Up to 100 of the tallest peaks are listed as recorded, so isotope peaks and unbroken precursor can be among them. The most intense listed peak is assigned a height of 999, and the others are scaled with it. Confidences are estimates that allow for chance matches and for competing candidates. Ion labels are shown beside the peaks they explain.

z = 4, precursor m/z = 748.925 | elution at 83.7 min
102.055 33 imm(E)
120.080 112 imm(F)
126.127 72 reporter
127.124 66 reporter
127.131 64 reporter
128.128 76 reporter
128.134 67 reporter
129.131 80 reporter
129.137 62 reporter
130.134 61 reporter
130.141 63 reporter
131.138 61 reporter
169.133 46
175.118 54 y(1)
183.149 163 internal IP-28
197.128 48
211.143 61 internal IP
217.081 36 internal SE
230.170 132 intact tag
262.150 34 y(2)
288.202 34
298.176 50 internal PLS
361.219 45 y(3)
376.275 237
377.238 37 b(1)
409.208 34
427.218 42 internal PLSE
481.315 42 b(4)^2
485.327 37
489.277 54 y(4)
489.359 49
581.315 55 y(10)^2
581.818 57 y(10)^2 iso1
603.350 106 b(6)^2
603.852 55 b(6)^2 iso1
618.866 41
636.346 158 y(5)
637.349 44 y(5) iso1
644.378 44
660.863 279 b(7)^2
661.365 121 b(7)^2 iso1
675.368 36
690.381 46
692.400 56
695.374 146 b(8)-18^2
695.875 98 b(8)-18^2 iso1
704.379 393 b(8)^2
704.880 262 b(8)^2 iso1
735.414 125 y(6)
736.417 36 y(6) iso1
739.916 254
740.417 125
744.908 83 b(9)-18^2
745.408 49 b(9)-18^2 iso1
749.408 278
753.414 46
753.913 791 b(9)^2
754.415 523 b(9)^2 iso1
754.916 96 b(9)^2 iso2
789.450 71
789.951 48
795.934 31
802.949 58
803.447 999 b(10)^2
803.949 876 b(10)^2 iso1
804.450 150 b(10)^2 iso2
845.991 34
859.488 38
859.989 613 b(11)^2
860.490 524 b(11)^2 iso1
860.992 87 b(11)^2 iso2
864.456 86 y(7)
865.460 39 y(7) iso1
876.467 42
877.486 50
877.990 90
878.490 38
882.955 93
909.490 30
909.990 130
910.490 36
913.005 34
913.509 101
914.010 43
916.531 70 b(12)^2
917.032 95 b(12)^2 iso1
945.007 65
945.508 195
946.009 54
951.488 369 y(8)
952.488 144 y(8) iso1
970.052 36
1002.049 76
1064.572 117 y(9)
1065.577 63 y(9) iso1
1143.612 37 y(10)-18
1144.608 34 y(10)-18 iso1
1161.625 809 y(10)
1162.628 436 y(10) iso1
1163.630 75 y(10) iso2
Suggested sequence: [+229.1629]-FLNK[+229.1629]EDDSVVLIPLSEVFQVSR, very high, 99%
PTMs: a TMT 6/10/11-plex tag on the N-terminus and a TMT 6/10/11-plex tag on K4 | Chemical formula: C131[13C]8H224N30[15N]2O40 | Share of listed intensity explained: 79% | Backbone bonds with an ion: 18 of 21 | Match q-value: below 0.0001 | Protein: Ecto-ADP-ribosyltransferase 3 (Art3, Q8R2G4) | Protein positions: 213-234 | Species: Mus musculus | Measured neutral mass: 2991.671 Da | Order not shown by the fragments: L2-K4, E5-D6

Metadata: The sample is from Mus musculus. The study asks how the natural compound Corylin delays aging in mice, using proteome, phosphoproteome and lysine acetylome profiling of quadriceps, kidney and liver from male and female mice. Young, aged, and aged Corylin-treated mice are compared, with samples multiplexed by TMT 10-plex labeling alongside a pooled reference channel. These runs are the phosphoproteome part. Sample details: strain: C57BL/6J; material: quadriceps muscle; extract: TiO2 phosphopeptide enrichment (acetyl-lysine flow-through); sex: female; mixed groups: young, aged, aged + Corylin, pooled reference. Cleavage enzyme: trypsin. Acquisition was done on Orbitrap Fusion Lumos.